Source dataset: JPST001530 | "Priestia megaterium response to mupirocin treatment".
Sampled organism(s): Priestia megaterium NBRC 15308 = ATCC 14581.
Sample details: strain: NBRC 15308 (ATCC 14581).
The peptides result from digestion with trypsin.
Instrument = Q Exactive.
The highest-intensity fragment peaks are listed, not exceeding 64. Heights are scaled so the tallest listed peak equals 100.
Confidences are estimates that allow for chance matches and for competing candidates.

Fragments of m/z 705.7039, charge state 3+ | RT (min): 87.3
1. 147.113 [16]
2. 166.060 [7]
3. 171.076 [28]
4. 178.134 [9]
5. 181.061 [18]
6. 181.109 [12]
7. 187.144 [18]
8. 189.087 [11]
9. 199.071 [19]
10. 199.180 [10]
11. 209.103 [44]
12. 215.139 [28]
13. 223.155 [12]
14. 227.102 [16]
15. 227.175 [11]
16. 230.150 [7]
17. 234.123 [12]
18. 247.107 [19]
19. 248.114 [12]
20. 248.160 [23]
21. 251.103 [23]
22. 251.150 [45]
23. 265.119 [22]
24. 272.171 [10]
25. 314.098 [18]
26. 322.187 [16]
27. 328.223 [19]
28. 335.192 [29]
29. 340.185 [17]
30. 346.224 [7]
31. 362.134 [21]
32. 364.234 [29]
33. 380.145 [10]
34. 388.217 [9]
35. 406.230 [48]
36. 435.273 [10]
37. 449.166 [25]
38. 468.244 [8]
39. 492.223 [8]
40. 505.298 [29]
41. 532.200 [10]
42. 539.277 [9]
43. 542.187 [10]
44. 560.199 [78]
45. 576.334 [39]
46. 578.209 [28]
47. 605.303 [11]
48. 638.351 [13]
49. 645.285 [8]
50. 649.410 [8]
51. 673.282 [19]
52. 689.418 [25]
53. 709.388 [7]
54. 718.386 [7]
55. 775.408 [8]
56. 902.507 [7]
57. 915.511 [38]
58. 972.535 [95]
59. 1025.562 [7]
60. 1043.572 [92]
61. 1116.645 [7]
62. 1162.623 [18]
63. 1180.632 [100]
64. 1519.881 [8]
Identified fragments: [(147.113, "y1"), (248.160, "y2"), (335.192, "y3"), (406.230, "y4"), (505.298, "y5"), (576.334, "y6"), (689.418, "y7"), (915.511, "y9"), (972.535, "y10"), (1043.572, "y11"), (1180.632, "y12"), (1519.881, "y15"), (230.150, "y2-H2O"), (388.217, "y4-H2O"), (1025.562, "y11-H2O"), (1162.623, "y12-H2O"), (638.351, "y13-H2O++"), (199.071, "b2-H2O"), (314.098, "b3-H2O"), (578.209, "b5-H2O"), (189.087, "a2"), (181.109, "int HA-CO"), (187.144, "int TL-CO"), (199.180, "int LL-CO"), (209.103, "int HA"), (215.139, "int TL"), (223.155, "int LH-CO"), (227.102, "int PE"), (227.175, "int LL"), (247.107, "int YT-H2O"), (251.150, "int LH"), (265.119, "int YT"), (322.187, "int LHA"), (328.223, "int TLL"), (340.185, "int PEI"), (362.134, "int DYT-H2O"), (364.234, "int LLH"), (380.145, "int DYT"), (435.273, "int LLHA")]
Top candidate: ESDYTLLLHAGPEIAVASTK [99%]
PTMs: none | Elemental formula: C94H151N23O32 | Calculated mass: 2114.0895 Da | Explained intensity: 74% | Cleavages seen: 12 of 19 | Precursor neutral mass: 2114.090 Da